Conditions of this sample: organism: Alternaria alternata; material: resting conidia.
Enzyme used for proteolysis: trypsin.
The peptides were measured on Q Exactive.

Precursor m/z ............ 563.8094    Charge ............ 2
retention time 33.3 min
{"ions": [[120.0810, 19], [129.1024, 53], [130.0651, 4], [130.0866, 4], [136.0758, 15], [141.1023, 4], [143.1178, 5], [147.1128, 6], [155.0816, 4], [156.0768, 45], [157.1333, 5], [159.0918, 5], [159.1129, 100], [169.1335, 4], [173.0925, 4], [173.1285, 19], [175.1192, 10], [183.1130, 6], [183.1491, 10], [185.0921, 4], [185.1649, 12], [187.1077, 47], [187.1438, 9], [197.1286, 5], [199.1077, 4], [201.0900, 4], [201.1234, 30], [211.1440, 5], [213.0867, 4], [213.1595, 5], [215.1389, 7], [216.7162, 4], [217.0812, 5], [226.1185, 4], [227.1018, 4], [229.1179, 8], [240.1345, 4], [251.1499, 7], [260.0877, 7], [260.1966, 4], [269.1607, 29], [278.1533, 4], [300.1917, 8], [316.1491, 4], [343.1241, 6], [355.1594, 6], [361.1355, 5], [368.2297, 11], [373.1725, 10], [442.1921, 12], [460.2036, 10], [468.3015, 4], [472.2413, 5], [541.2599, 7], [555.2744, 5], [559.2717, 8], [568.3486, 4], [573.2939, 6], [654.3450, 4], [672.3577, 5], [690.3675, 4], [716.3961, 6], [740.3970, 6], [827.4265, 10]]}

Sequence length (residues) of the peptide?
Residues: 11.

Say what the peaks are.
159.11 = a2; 187.11 = b2; 156.08 = y1; 201.12 = internal LS; 269.16 = y2; 173.13 = internal LS-CO; 185.16 = internal VL-CO; 368.23 = y3; 373.17 = internal LSGD; 827.43 = y8; 300.19 = b3; 559.27 = b6; 251.15 = y2-H2O; 541.26 = b6-H2O; 260.09 = internal SGD; 183.11 = internal LS-H2O; 740.40 = y7; 217.08 = internal DT; 361.14 = internal SGDT; 213.16 = internal VL; 568.35 = y5; 316.15 = internal DTV

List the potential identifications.
SVLSGDTVVLH, almost certain